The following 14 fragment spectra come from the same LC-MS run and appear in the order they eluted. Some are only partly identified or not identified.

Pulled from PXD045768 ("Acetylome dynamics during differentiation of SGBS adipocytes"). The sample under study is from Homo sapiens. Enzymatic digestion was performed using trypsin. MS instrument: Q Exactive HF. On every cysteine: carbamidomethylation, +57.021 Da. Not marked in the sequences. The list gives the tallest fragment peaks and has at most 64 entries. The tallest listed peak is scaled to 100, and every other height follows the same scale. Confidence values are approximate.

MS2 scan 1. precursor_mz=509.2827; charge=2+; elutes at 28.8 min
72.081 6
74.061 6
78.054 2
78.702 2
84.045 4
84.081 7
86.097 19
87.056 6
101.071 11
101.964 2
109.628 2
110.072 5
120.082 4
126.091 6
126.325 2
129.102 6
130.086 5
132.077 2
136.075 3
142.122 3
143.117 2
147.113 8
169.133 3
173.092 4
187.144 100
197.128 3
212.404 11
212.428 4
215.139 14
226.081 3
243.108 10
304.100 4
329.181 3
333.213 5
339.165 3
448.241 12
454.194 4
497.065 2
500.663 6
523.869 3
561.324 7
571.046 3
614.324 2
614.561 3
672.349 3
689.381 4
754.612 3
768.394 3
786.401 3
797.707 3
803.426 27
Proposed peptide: TLNQIDSVK
Estimated confidence: very high, 99%
Peak annotations: 147.113 (y1), 333.213 (y3), 448.241 (y4), 561.324 (y5), 689.381 (y6), 803.426 (y7), 215.139 (b2), 329.181 (b3), 129.102 (y1-H2O), 130.086 (y1-NH3), 786.401 (y7-NH3), 197.128 (b2-H2O), 74.061 (a1), 187.144 (a2), 243.108 (int. NQ), 72.081 (V immonium), 84.045 (Q-NH3 immonium), 84.081 (K-NH3 immonium), 86.097 (L/I immonium), 87.056 (N immonium), 101.071 (Q immonium)

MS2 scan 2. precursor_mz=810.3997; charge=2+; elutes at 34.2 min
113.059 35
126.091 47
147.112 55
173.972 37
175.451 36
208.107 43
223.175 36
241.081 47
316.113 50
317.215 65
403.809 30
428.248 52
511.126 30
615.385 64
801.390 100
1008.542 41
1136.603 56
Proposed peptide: QPEEGATYEGIQK(ac)K
Estimated confidence: moderate, 80%
Competing matches: QPEEGATYEGIQKK(ac) [very low, 10%]
Same sequence; the site is what is uncertain.
Peak annotations for the first candidate: 147.112 (y1), 317.215 (y2), 615.385 (y5), 1008.542 (y8), 1136.603 (y10), 428.248 (y3-NH3), 208.107 (b2-H2O), 801.390 (prec-H2O^2), 316.113 (int. EEG), 126.091 (K(ac)-NH3 immonium)

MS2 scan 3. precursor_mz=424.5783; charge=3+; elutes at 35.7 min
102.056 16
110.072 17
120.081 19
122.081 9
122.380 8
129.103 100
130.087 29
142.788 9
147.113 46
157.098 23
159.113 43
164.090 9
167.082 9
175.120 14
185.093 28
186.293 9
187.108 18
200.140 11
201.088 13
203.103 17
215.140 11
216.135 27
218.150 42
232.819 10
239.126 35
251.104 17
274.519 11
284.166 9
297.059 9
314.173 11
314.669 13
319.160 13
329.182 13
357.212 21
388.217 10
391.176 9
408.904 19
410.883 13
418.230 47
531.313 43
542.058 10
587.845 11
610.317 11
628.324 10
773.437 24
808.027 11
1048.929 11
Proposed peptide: PSVSKEILAEAK
Estimated confidence: very high, 99%
Peak annotations: 147.113 (y1), 218.150 (y2), 418.230 (y4), 531.313 (y5), 773.437 (y7), 587.845 (y11^2), 185.093 (b2), 628.324 (b6), 314.669 (b6^2), 129.103 (y1-H2O), 130.087 (y1-NH3), 200.140 (y2-H2O), 329.182 (y3-H2O), 167.082 (b2-H2O), 610.317 (b6-H2O), 157.098 (a2), 314.173 (int. LAE), 102.056 (E immonium)

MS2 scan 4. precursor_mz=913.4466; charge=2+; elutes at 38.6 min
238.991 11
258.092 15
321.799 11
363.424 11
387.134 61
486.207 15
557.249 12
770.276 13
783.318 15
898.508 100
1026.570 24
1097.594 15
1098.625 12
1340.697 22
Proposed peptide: CPEVENAQPGALK(ac)SQR
Estimated confidence: high, 90%
Peak annotations: 898.508 (y8), 1026.570 (y9), 1340.697 (y12), 258.092 (b2), 387.134 (b3), 486.207 (b4)

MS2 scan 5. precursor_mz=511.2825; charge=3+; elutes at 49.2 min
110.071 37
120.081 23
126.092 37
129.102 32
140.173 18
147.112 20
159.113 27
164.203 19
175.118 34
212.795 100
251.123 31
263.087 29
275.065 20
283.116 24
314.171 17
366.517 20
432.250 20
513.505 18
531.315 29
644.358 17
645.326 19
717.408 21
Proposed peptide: KDAVSSGVASVVDVAK
Estimated confidence: high, 90%
Peak annotations: 147.112 (y1), 159.113 (y3^2), 432.250 (y4), 531.315 (y5), 717.408 (y7), 645.326 (b7), 129.102 (y1-H2O), 314.171 (int. VVD)

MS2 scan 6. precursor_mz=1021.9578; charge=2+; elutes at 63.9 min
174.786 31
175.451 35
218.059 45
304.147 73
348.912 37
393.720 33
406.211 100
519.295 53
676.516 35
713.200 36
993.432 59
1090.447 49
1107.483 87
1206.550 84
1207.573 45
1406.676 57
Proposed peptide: CGSGFQSIVNGCQEICVK
Estimated confidence: high, 90%
Peak annotations: 406.211 (y3), 519.295 (y4), 993.432 (y8), 1206.550 (y10), 1406.676 (y12), 218.059 (b2), 1107.483 (b11), 1090.447 (b11-NH3)

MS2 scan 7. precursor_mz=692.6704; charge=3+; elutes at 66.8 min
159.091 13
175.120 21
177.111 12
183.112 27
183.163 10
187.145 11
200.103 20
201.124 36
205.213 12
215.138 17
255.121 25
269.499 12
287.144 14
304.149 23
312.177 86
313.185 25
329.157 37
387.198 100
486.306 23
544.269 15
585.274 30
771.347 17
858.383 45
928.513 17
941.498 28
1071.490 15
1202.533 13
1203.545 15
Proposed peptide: EVYK(ac)AQIMNVSWSADHR
Estimated confidence: high, 90%
Peak annotations: 175.120 (y1), 312.177 (y2), 585.274 (y5), 771.347 (y6), 858.383 (y7), 1071.490 (y9), 1202.533 (y10), 544.269 (b4-H2O), 201.124 (a2), 200.103 (int. AQ), 313.185 (int. AQI), 159.091 (W immonium), 1203.545 (y10 iso1)

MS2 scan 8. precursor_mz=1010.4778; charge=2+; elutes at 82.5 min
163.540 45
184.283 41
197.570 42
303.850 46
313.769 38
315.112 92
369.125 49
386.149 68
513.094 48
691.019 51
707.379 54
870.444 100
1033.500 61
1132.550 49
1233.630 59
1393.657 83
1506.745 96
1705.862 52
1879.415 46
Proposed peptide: CPGAQLCTVYYASLNFR
Estimated confidence: very high, 99%
Peak annotations: 707.379 (y6), 870.444 (y7), 1033.500 (y8), 1233.630 (y10), 1393.657 (y11), 1506.745 (y12), 1705.862 (y14), 315.112 (b3), 386.149 (b4)

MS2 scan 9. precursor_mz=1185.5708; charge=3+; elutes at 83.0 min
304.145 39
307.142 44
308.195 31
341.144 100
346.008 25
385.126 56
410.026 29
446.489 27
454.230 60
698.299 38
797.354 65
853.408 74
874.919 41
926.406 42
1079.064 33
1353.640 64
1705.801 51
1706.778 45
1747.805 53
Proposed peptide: SHCIAEVEK(ac)DAIPENLPPLTADFAEDKDVCK as its M+1 isotope
Estimated confidence: low, 55%
Competing matches: SHCIAEVEKDAIPENLPPLTADFAEDK(ac)DVCK as its M+1 isotope [very low, 5%]
Same sequence; the site is what is uncertain.
Peak annotations for the first candidate: 307.142 (y2), 1705.801 (y15), 853.408 (y15^2), 385.126 (b3), 698.299 (b6), 797.354 (b7), 926.406 (b8), 308.195 (int. LPP), 341.144 (int. PEN), 454.230 (int. IPEN)

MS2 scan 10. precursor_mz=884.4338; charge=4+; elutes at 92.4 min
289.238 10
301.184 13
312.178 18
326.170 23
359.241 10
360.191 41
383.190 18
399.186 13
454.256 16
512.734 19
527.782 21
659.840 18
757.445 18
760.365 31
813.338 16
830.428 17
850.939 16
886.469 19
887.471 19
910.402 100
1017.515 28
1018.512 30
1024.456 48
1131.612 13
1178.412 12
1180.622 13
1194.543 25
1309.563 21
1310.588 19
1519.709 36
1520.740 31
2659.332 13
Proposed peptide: PVYISLPHFLYASPDVSEPIDGLNPNEEEHR
Estimated confidence: high, 90%
Peak annotations: 312.178 (y2), 813.338 (y6), 910.402 (y7), 1024.456 (y8), 512.734 (y8^2), 1194.543 (y10), 1309.563 (y11), 1519.709 (y13), 760.365 (y13^2), 360.191 (b3), 454.256 (b8^2), 527.782 (b9^2), 850.939 (b15^2), 326.170 (int. PID), 383.190 (int. PIDG), 399.186 (int. SPDV)

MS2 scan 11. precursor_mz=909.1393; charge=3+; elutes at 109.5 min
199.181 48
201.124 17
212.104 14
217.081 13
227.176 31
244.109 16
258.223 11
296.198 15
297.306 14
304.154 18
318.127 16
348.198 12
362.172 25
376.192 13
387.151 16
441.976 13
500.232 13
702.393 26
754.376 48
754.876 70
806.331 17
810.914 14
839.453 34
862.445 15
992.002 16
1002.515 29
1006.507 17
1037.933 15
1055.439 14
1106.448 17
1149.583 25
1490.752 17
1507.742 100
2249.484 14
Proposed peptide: ILSETSIFDVLPNFFYHSNQVVR
Estimated confidence: high, 90%
Peak annotations: 702.393 (y6), 839.453 (y7), 1002.515 (y8), 1149.583 (y9), 1507.742 (y12), 754.376 (y12^2), 810.914 (y13^2), 227.176 (b2), 1006.507 (b9), 296.198 (b3-H2O), 199.181 (a2), 201.124 (int. LS), 212.104 (int. PN), 217.081 (int. SE), 318.127 (int. SET), 362.172 (int. FDV), 754.876 (y12^2 iso1)

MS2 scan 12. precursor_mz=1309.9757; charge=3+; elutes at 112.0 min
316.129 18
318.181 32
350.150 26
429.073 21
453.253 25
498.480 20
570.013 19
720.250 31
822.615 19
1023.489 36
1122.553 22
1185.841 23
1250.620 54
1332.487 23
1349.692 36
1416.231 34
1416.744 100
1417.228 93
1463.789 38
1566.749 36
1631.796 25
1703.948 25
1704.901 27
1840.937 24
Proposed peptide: VAFYWEGN(deam)EPGETTQITYHQLLVQVCQFSNVLR
Estimated confidence: low, 45%
Competing matches: VAFYWEGNEPGETTQITYHQLLVQVCQFSNVLR as its M+1 isotope [very low, 25%]; VAFYWEGNEPGETTQITYHQ(deam)LLVQVCQFSNVLR [very low, 20%]
Peak annotations for the first candidate: 1023.489 (y8), 1122.553 (y9), 1250.620 (y10), 1349.692 (y11), 1703.948 (y14), 1840.937 (y15), 1416.231 (y24^2), 1566.749 (y27^2), 318.181 (b3), 1416.744 (y24^2 iso1)

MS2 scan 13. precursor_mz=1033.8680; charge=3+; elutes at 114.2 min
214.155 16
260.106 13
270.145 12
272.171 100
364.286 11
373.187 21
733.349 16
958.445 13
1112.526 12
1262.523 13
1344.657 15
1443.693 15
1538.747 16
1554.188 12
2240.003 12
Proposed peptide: VCIVGSGNWGSAIAK(ac)IVGGNAAQLAQFDPR as its M+1 isotope
Estimated confidence: low, 60%
Peak annotations: 272.171 (y2), 733.349 (y6), 1344.657 (y13), 260.106 (b2), 373.187 (b3)

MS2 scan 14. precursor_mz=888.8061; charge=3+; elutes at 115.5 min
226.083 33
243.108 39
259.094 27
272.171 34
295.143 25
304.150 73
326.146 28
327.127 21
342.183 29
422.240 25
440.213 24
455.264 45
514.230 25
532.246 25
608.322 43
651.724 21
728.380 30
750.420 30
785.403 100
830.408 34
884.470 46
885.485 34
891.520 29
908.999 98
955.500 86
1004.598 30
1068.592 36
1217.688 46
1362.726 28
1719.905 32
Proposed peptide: QNTLEVYPPFLFFLAVGGVYHPR
Estimated confidence: high, 90%
Peak annotations: 272.171 (y2), 728.380 (y6), 785.403 (y7), 884.470 (y8), 955.500 (y9), 1068.592 (y10), 1362.726 (y12), 908.999 (y16^2), 243.108 (b2), 226.083 (b2-NH3), 326.146 (b3-H2O), 327.127 (b3-NH3), 440.213 (b4-NH3), 830.408 (b7-H2O), 295.143 (int. FF), 342.183 (int. PPF), 455.264 (int. PPFL)